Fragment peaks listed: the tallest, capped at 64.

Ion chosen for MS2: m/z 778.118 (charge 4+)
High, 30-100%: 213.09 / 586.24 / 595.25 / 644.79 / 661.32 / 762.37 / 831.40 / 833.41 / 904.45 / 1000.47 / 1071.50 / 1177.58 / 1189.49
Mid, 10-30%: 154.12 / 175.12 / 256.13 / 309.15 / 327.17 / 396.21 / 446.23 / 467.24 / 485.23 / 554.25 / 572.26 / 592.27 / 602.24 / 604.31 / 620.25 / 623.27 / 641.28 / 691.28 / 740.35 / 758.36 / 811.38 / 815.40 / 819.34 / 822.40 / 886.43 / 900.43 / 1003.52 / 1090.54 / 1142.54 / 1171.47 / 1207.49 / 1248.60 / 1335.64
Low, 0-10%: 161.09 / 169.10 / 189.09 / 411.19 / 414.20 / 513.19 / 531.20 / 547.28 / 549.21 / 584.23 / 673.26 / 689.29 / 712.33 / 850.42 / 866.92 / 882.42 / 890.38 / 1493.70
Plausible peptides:
1. TSDSSAAAQADTTVAAPASASASSVAATGGTAAER: confident
Mods: none
Monoisotopic mass: 3108.4443 Da
Intensity explained: 62%
Organism: Chlamydomonas reinhardtii
Neutral mass: 3108.443 Da
Stretches of unproven order: T1-S2, D3-A6, D11-T13, V14-A15, P17-A18, S19-A20, A32-E34
Peak identities: 161.09 [a2] | 169.10 [AP internal] | 175.12 [y1] | 189.09 [b2] | 256.13 [PAS internal] | 327.17 [APAS internal] | 414.20 [PASAS internal] | 446.23 [y4] | 485.23 [PASASA internal] | 531.20 [b6-H2O] | 547.28 [y5] | 549.21 [b6] | 602.24 [b7-H2O] | 604.31 [y6] | 620.25 [b7] | 661.32 [y7] | 673.26 [b8-H2O] | 691.28 [b8] | 762.37 [y8] | 815.40 [y9-H2O] | 819.34 [b9] | 822.40 [y19-H2O(2+)] | 831.40 [y19(2+)] | 833.41 [y9] | 866.92 [y20(2+)] | 886.43 [y10-H2O] | 890.38 [b10] | 904.45 [y10] | 1003.52 [y11] | 1090.54 [y12] | 1177.58 [y13] | 1189.49 [b13-H2O] | 1207.49 [b13] | 1248.60 [y14] | 1335.64 [y15] | 1493.70 [y17]

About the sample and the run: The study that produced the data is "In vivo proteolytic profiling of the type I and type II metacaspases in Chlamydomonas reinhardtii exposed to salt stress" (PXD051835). The sample was sourced from Chlamydomonas reinhardtii. The study maps in vivo protease substrates of the two metacaspases (type I and type II) of the green alga Chlamydomonas reinhardtii under standard conditions and salt stress. Wild type and each metacaspase mutant were differentially labelled at protein N-termini, mixed 1:1, and N-terminal peptides enriched, giving four mixed samples (two mutants by two conditions). Proteolytic enzyme: trypsin. Measured on Q Exactive HF.